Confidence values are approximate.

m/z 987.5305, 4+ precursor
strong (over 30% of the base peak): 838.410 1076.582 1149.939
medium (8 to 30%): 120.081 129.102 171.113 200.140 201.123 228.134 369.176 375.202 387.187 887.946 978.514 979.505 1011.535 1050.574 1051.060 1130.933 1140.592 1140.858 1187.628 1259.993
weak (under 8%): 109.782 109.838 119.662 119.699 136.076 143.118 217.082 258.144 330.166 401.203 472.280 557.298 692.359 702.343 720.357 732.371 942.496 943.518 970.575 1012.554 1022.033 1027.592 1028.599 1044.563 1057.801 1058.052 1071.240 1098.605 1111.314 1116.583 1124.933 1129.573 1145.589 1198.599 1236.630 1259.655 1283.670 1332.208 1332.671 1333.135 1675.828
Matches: {"VASELGYPVVLRPAYTMGGTGGGIVYNVEELRQVVPR": "90%"}
PTMs: none; Monoisotopic mass: 3946.0775 Da; Error: +3.9 ppm; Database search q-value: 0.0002; Source protein: Carbamoyl phosphate synthase large chain (carB, B2UPH5); Protein positions: 158-194; Protein's organism: Akkermansia muciniphila; Neutral mass: 3946.093 Da
Fragment matches:
1022.033 y19++
1050.574 y20++
1283.670 y24++
1332.208 y25++
1076.582 y30+++
1130.933 y31+++
1149.939 y32+++
1187.628 y33+++
1259.655 y35+++
171.113 b2
258.144 b3
387.187 b4
557.298 b6
720.357 b7
369.176 b4-H2O
702.343 b7-H2O
143.118 a2
692.359 a7
200.140 QV-CO internal
217.082 SE internal
228.134 QV internal
330.166 SEL internal
401.203 ASEL internal
136.076 Y immonium
1259.993 y35+++ isotope

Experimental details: Species: Akkermansia muciniphila ATCC BAA-835. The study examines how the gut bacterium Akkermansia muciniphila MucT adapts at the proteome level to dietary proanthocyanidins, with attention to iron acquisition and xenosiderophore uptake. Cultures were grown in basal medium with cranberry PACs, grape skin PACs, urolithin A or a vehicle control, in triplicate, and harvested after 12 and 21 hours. Cell pellets lysed by sonication in Tris buffer, proteins reduced, alkylated and trypsin digested; peptides analysed by nanoLC-MS/MS on an nLC1000 with an Orbitrap Exploris 480. Recorded for this sample: strain: MucT (ATCC BAA-835); material: cells; medium: basal medium; treatment: vehicle control; time: 12 h. Proteins were proteolysed with trypsin. Acquisition: HCD on Orbitrap Exploris 480.